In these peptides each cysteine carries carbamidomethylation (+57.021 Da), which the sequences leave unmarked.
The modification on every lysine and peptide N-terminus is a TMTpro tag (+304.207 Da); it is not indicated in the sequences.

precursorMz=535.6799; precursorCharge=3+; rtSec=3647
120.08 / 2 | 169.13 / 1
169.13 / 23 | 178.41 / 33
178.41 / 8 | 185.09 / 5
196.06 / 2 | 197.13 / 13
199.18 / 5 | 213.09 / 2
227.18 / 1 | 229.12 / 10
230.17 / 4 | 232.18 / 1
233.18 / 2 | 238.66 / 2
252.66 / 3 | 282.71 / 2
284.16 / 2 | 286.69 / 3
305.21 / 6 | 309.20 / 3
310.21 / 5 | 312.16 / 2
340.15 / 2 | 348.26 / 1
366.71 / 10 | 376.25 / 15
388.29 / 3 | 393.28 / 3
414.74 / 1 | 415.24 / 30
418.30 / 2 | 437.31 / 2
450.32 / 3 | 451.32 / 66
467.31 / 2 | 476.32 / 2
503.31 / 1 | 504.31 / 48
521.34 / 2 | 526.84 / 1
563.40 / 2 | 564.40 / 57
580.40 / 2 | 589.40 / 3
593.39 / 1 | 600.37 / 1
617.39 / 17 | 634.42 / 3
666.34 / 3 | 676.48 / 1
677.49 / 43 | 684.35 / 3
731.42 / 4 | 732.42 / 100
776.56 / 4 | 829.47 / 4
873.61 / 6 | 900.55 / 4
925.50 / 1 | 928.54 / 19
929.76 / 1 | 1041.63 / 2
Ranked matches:
#1 AQIDPVLLK	very high
Formula: C62[13C]14H131N13[15N]4O19; Precursor mass error: +1.3 ppm; Share of listed intensity explained: 76%; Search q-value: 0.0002; Order not shown by the fragments: none
Peak assignments:
* 451.32 = y1 +K
* 564.40 = y2 +L
* 282.71 = y2^2+
* 677.49 = y3 +L
* 776.56 = y4 +V
* 873.61 = y5 +P
* 437.31 = y5^2+
* 376.25 = b1 +A
* 504.31 = b2 +Q
* 617.39 = b3 +I
* 732.42 = b4 +D
* 829.47 = b5 +P
* 928.54 = b6 +V
* 1041.63 = b7 +L
* 600.37 = b3-17
* 348.26 = a1
* 476.32 = a2
* 589.40 = a3
* 900.55 = a6
* 169.13 = internal-PV-28
* 185.09 = internal-DP-28
* 197.13 = internal-PV
* 199.18 = internal-LL-28
* 213.09 = internal-DP
* 227.18 = internal-LL
* 229.12 = internal-ID
* 310.21 = internal-PVL
* 312.16 = internal-DPV
* 305.21 = cleaved tag

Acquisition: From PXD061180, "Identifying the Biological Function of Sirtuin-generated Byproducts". The sample was obtained from Homo sapiens. Experimental condition: strain: HCT116; material: cell lysate; extract: soluble fraction after 48-58 °C heat gradient; multiplexed treatments: water control, O-acetyl-ADP-ribose, ADP-ribose, nicotinamide, NAD, AMP (1 mM each). Peptides were produced with trypsin as the protease. Fragment spectra were generated by HCD and measured on Orbitrap Fusion Lumos.